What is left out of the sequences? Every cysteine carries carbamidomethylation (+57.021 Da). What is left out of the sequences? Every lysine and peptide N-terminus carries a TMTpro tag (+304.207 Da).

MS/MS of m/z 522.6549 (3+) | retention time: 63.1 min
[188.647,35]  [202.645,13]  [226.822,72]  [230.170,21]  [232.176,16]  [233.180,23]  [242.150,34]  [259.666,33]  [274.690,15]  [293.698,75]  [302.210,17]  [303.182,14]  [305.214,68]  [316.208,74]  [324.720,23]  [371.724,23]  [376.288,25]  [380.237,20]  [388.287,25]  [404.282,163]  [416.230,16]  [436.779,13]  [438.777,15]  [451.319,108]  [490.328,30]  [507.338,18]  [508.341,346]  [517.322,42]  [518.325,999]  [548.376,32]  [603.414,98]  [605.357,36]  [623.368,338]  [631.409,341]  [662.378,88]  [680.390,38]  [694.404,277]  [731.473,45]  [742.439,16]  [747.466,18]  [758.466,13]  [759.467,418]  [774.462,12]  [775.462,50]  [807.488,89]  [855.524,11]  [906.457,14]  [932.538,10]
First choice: VNIQIADGK
Match confidence: 0.99
Mods: only the fixed ones | Explained intensity: 80% | Bond coverage: 8 of 8 | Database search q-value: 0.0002 | Observed mass: 1564.943 Da | Order taken from the database: none
Annotation: internal IQ 242.150; y3-18(2+) 303.182; intact tag 305.214; a1 376.288; b1 404.282; y1 451.319; a2 490.328; y2 508.341; b2 518.325; a3 603.414; y3-18 605.357; y3 623.368; b3 631.409; y4 694.404; a4 731.473; b4-17 742.439; b4 759.467; y5 807.488; b5-17 855.524

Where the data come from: Protein cleavage by trypsin. The instrument was Orbitrap Fusion Lumos.